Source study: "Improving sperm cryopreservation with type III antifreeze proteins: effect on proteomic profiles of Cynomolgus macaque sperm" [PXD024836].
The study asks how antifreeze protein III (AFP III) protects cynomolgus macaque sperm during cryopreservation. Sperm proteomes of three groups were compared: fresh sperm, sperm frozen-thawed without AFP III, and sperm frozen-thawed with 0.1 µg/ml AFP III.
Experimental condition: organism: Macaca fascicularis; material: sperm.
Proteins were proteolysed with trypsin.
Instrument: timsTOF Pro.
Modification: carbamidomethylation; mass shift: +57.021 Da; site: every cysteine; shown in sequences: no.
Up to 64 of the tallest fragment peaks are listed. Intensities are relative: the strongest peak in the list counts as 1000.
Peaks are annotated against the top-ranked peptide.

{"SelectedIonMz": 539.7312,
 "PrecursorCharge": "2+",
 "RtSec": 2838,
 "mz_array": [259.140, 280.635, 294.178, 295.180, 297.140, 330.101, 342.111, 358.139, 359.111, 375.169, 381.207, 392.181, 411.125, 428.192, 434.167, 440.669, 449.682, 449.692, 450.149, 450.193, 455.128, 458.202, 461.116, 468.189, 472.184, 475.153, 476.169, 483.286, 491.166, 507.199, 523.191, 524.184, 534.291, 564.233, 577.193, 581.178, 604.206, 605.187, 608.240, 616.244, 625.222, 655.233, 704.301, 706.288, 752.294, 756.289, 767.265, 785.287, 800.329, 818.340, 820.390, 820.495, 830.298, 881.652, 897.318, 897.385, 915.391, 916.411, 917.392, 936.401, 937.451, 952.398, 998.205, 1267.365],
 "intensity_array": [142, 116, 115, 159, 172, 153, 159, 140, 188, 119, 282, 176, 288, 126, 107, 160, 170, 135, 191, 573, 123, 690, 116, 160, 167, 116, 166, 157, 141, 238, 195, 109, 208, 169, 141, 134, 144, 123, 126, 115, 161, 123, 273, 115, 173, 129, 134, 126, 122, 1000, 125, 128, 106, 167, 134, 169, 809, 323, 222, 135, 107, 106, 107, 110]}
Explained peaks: y2 294.178; b3-NH3 358.139; b3 375.169; y3 381.207; y7-NH3++ 449.692; y7++ 458.202; y5 704.301; b6-H2O 767.265; b6 785.287; y6-H2O 800.329; y6 818.340; y7-H2O 897.385; y7 915.391
Plausible peptides:
#1 YPNYCSFK - highly likely, 95%
Monoisotopic mass: 1077.4590 Da; Mass error: -10.3 ppm; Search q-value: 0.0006; Observed mass: 1077.448 Da; Residues whose order the peaks leave open: Y4-C5, F7-K8